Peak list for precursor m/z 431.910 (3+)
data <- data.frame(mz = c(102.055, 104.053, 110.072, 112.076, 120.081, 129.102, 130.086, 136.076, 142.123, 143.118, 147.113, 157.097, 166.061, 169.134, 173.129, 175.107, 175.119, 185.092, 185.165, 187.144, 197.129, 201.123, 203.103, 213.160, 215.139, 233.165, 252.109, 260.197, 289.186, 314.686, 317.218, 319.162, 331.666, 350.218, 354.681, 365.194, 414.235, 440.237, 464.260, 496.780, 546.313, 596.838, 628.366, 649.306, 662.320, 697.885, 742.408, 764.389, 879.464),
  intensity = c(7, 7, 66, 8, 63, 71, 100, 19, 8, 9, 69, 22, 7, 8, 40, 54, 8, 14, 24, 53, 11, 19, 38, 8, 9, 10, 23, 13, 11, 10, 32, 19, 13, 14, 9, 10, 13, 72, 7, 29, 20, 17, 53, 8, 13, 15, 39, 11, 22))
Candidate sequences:
* TTVIHNPVDGIK (near certain, 99%)
Mods: none; Explained intensity: 73%; Cleavages seen: 9 of 11; Observed mass: 1292.708 Da; Specificity: one end was not made by the enzyme
Fragment assignments: 147.113 is y1 | 260.197 is y2 | 317.218 is y3 | 628.366 is y6 | 314.686 is y6++ | 742.408 is y7 | 879.464 is y8 | 440.237 is y8++ | 496.780 is y9++ | 546.313 is y10++ | 596.838 is y11++ | 203.103 is b2 | 129.102 is y1-H2O | 130.086 is y1-NH3 | 414.235 is y4-H2O | 185.092 is b2-H2O | 175.107 is a2 | 169.134 is internal PV-CO | 173.129 is internal TV-CO | 185.165 is internal VI-CO | 197.129 is internal PV | 201.123 is internal TV | 213.160 is internal VI | 252.109 is internal HN | 350.218 is internal VIH | 365.194 is internal IHN | 464.260 is internal VIHN | 110.072 is imm(H)

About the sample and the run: Organism(s): Mus musculus. Experimental condition: material: brain. The sample was digested using trypsin. Tandem mass spectra were obtained on Q Exactive.